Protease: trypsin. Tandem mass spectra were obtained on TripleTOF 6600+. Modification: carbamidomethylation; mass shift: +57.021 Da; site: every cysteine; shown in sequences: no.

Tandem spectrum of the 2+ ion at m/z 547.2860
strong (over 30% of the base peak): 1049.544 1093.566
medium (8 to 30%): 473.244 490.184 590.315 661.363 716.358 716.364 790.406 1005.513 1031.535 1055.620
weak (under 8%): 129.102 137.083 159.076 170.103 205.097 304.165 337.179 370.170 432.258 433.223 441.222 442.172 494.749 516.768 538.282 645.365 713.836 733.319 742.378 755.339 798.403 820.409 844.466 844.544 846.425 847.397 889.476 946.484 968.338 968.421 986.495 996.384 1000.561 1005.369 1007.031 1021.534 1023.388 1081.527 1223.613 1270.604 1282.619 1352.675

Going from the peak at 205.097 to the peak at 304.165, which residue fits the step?
The gap amounts to 99.068; the matching residue is valine (V) at residue mass 99.068.

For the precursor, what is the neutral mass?
Take the m/z, subtract 1.00728, multiply what remains by 2, and you get 1092.557 Da.

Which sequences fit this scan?
FGVEAGTAVSR (secure, 99%)

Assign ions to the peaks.
205.097 [b2] | 304.165 [b3] | 432.258 [y4] | 538.282 [precursor-H2O++] | 661.363 [y7] | 790.406 [y8] | 889.476 [y9] | 1093.566 [precursor]

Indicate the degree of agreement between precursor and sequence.
Calculation gives m/z 547.2855, hence an error of +1.0 ppm.